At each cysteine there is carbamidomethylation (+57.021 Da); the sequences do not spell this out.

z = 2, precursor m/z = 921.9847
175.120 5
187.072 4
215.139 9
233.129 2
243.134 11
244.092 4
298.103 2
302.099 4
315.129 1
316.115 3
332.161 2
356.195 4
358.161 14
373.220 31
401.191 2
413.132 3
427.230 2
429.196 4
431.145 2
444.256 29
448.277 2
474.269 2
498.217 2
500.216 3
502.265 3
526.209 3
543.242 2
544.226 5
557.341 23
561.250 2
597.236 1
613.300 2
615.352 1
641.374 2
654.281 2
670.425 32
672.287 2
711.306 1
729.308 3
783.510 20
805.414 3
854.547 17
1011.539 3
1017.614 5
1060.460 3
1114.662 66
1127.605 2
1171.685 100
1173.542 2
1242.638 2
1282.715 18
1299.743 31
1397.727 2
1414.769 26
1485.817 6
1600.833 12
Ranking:
1. LEDADQGPYAIILAPTR (prob. 0.99)
Calculated monoisotopic mass: 1841.9523 Da | Explained intensity: 91% | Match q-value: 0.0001 | Order not fixed by the main ion series: L1-E2, P15-T16
Peaks accounted for: y11 (1171.685), y10 (1114.662), y6 (670.425), y3 (373.220), y12 (1299.743), y4 (444.256), y13 (1414.769), y5 (557.341), y7 (783.510), y12-NH3 (1282.715), y8 (854.547), b3 (358.161), y15 (1600.833), b2 (243.134), a2 (215.139), y14 (1485.817), y1 (175.120), b5 (544.226), y9 (1017.614), DAD internal (302.099), DQ internal (244.092), y3-NH3 (356.195), b4 (429.196), DA internal (187.072), b10 (1060.460), b7 (729.308), EDA internal (316.115), PYA internal (332.161), EDA-H2O internal (298.103), y12-H2O++ (641.374), b6 (672.287), b11 (1173.542), y4-NH3 (427.230), ADQ internal (315.129)

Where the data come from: The study's record names Spodoptera frugiperda and Trichoplusia ni. The proteins were cleaved with trypsin. Peaks come from MaxQuant's processed lists, in which most multiply charged fragments are given as 1+.